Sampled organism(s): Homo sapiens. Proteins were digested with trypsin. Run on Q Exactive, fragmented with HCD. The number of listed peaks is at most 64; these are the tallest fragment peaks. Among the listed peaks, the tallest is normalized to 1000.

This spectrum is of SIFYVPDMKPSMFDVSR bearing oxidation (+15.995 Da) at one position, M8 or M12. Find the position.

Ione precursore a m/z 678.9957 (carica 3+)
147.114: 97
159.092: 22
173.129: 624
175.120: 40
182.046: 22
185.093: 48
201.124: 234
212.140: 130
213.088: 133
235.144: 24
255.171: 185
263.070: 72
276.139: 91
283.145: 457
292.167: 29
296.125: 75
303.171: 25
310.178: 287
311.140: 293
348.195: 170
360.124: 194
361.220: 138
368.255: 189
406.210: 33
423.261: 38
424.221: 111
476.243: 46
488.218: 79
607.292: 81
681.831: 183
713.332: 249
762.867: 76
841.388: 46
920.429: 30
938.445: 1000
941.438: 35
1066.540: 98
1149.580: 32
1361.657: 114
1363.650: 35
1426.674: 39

Answer: M8 (SIFYVPDM(ox)KPSMFDVSR). It is M8, and not M12, that fits y(7) at 841.388, y(8) at 938.445 and y(9) at 1066.540.

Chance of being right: 0.99
Annotated peaks:
| m/z | ion |
|---|---|
| 175.120 | y(1) |
| 361.220 | y(3) |
| 841.388 | y(7) |
| 938.445 | y(8) |
| 1066.540 | y(9) |
| 607.292 | y(10)++ |
| 713.332 | y(12)++ |
| 762.867 | y(13)++ |
| 201.124 | b(2) |
| 348.195 | b(3) |
| 920.429 | y(8)-H2O |
| 1149.580 | y(10)-CH4SO |
| 1361.657 | y(12)-CH4SO |
| 173.129 | a(2) |
| 185.093 | internal-PS |
| 213.088 | internal-PD |
| 263.070 | internal-DM(ox) |
| 276.139 | internal-M(ox)K |
| 283.145 | internal-FY-CO |
| 311.140 | internal-FY |
| 360.124 | internal-PDM(ox) |
| 488.218 | internal-PDM(ox)K |